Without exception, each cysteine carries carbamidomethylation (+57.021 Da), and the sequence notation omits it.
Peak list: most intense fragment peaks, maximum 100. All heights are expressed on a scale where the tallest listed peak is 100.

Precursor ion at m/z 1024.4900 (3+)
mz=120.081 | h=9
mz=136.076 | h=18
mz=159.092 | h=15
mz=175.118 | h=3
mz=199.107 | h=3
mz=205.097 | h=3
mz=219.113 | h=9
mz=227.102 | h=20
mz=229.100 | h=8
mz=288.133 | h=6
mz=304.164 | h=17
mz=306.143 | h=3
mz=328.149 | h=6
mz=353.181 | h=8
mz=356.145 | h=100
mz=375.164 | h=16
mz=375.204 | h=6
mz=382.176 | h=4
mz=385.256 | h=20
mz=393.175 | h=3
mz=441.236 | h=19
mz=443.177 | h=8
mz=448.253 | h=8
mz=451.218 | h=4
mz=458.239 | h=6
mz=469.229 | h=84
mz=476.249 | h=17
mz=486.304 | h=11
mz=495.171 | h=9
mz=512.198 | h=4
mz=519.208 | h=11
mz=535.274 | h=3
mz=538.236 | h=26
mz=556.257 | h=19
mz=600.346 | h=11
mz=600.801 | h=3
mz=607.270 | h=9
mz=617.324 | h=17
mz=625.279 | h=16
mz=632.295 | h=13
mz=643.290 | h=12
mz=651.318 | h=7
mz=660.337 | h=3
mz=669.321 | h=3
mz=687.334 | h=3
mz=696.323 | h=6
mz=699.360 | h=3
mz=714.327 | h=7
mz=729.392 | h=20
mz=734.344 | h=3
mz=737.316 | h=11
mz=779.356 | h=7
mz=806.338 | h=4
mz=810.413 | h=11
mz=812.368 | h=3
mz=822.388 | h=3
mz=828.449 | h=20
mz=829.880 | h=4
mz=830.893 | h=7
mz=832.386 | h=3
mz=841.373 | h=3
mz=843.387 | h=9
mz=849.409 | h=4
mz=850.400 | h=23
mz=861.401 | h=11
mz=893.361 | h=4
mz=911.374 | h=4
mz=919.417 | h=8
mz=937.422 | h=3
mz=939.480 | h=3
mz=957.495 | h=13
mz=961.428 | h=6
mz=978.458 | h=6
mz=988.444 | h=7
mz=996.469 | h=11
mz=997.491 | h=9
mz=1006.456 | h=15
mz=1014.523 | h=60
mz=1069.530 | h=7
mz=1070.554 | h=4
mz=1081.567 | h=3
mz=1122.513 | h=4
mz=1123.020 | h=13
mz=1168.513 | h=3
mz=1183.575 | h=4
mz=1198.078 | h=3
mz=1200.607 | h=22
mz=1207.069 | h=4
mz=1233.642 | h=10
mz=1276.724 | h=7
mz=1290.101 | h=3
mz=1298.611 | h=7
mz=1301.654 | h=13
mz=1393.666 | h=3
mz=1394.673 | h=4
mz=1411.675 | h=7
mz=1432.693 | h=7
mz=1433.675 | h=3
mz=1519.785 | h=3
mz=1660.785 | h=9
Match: GFVATPSPAPGVNESPMMTWGEVENTPLR [near certain, 99%]
Modified residues: none
Elemental formula: C135H207N35O43S2
Calculated monoisotopic mass: 3070.4528 Da
Share of listed intensity explained: 36%
Taxon: Homo sapiens
Neutral mass: 3070.448 Da
Residues the ladder does not order: G1-F2, P6-S7, P8-A9, P10-V12, N13-S15, P16-M17, P27-L28
Peak identities: {"imm. F": 120.08, "imm. W": 159.09, "y1": 175.12, "b2": 205.10, "b3": 304.16, "internal-PSPA": 353.18, "b4": 375.20, "y3": 385.26, "a5": 448.25, "b5-18": 458.24, "b5": 476.25, "y4": 486.30, "y5": 600.35, "y10^2": 600.80, "y11^2": 651.32, "b7": 660.34, "y6": 729.39, "b9-18": 810.41, "y14-17^2": 822.39, "y7": 828.45, "y14^2": 830.89, "y8-18": 939.48, "y8": 957.50, "y9-17": 997.49, "y9": 1014.52, "b12": 1081.57, "y20^2": 1122.51, "y10-17": 1183.58, "y22-17^2": 1198.08, "y10": 1200.61, "y24-17^2": 1290.10, "y24^2": 1298.61, "y11": 1301.65, "b15-18": 1393.67, "b15-17": 1394.67, "b15": 1411.68, "y12": 1432.69, "y14": 1660.79}

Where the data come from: The sample under study is from Homo sapiens. Fragmentation used: HCD.